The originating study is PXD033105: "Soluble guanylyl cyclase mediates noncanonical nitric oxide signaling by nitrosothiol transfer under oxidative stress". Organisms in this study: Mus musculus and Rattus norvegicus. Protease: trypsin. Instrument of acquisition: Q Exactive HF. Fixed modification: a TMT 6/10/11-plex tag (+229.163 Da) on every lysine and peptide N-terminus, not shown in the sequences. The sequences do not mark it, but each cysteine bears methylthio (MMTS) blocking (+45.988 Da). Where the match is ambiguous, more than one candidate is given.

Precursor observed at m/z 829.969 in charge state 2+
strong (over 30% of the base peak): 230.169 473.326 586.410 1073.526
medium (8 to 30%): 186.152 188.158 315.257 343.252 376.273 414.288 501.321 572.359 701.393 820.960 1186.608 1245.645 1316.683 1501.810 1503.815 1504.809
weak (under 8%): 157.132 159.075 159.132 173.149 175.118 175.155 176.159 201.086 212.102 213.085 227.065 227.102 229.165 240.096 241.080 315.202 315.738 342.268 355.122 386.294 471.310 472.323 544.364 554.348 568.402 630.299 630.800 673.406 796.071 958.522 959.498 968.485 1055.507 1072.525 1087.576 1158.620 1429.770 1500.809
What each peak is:
- 159.075: int AS
- 201.086: int AE
- 230.169: tag ion
- 315.257: a(1)
- 343.252: b(1)
- 376.273: y(1)
- 386.294: a(2)
- 414.288: b(2)
- 473.326: y(2)
- 501.321: b(3)
- 544.364: a(4)
- 554.348: b(4)-H2O
- 568.402: y(3)-H2O
- 572.359: b(4)
- 586.410: y(3)
- 673.406: a(5)
- 701.393: b(5)
- 820.960: prec-H2O++
- 1055.507: b(8)-H2O
- 1073.526: b(8)
- 1087.576: y(7)
- 1158.620: y(8)
- 1186.608: b(9)
- 1245.645: y(9)
- 1316.683: y(10)
Peptide candidates:
* LASAEEQDLPK (99%)
Mods: only the fixed ones | Monoisotopic mass: 1657.9292 Da | Explained intensity: 78% | Cleavages seen: 8 of 10 | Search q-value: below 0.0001 | Source protein: Phosphoacetylglucosamine mutase (Pgm3, A6I1U8) | Protein's organism: Rattus norvegicus | Observed mass: 1657.923 Da | Order not shown by the fragments: E6-D8